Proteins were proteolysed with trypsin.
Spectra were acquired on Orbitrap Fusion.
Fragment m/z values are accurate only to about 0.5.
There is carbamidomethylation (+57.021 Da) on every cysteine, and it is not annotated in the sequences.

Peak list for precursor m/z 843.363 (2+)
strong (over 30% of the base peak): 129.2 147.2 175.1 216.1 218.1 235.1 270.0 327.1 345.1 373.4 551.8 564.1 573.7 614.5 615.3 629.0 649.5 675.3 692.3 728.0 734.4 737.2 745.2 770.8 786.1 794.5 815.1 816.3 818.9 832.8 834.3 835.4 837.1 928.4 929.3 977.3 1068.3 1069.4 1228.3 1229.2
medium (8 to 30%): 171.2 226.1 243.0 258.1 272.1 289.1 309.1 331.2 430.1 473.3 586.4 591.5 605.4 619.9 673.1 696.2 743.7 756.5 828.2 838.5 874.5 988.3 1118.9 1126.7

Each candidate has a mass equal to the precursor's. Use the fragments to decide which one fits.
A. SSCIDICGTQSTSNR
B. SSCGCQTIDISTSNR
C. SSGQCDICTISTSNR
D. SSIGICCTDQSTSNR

D, which is SSIGICCTDQSTSNR. Matches among the b and y ions: 6 for A, 5 for B, 5 for C and 9 for D.

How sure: 99%
Annotated peaks: 289.1: y2+, 564.1: y5+, 692.3: y6+, 1068.3: y9+, 1228.3: y10+, 756.5: y13++, 345.1: b4+, 272.1: y2-NH3+, 270.0: b3-H2O+, 327.1: b4-H2O+, 430.1: a5+, 175.1: y1+ or b2+, 834.3: prec-H2O++, 1069.4: y9+ 13C, 1229.2: y10+ 13C